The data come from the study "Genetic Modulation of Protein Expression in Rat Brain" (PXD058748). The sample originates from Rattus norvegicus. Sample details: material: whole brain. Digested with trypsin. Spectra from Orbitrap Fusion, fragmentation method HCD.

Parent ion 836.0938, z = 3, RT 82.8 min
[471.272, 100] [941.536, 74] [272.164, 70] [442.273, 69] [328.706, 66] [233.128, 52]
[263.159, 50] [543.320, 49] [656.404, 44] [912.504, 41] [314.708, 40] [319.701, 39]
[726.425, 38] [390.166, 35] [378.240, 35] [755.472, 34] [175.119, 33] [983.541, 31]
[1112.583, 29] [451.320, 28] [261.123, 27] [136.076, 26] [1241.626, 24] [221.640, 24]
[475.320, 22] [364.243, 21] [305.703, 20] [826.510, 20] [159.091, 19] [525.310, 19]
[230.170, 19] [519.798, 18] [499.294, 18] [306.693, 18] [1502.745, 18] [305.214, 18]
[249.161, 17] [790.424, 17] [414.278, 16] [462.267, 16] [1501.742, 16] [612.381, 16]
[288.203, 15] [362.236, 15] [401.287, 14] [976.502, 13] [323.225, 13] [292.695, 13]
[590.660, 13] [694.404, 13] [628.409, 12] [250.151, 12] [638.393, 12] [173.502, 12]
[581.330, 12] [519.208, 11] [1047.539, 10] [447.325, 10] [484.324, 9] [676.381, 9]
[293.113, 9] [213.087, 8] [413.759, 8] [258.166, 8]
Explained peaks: [(175.119, "y1"), (288.203, "y2"), (401.287, "y3"), (676.381, "y5"), (790.424, "y6"), (976.502, "y7"), (1047.539, "y8"), (442.273, "b1"), (221.640, "b1 2+"), (543.320, "b2"), (272.164, "b2 2+"), (656.404, "b3"), (328.706, "b3 2+"), (755.472, "b4"), (378.240, "b4 2+"), (826.510, "b5"), (413.759, "b5 2+"), (941.536, "b6"), (471.272, "b6 2+"), (519.798, "b7 2+"), (484.324, "y4-CH4SO"), (612.381, "y5-CH4SO"), (726.425, "y6-CH4SO"), (912.504, "y7-CH4SO"), (983.541, "y8-CH4SO"), (1112.583, "y9-CH4SO"), (1241.626, "y10-CH4SO"), (1501.742, "y12-CH4SO"), (525.310, "b2-H2O"), (263.159, "b2-H2O 2+"), (638.393, "b3-H2O"), (319.701, "b3-H2O 2+"), (462.267, "b6-H2O 2+"), (414.278, "a1"), (628.409, "a3"), (213.087, "internal DP"), (233.128, "internal PY-CO"), (261.123, "internal PY"), (293.113, "internal YE"), (390.166, "internal PYE"), (519.208, "internal PYEE"), (136.076, "imm Y"), (159.091, "imm W"), (305.214, "cleaved tag"), (1502.745, "y12-CH4SO iso1")]
Putative IDs: {"(tmtpro)-HTLVADPYEEAWNQM(ox)LLR": "99%"}
Modified residues: a TMTpro tag on the N-terminus and oxidation on M15 | Calculated monoisotopic mass: 2505.2647 Da | Species: Rattus norvegicus | Observed mass: 2505.260 Da | Order taken from the database: Y8-E10, Q14-M15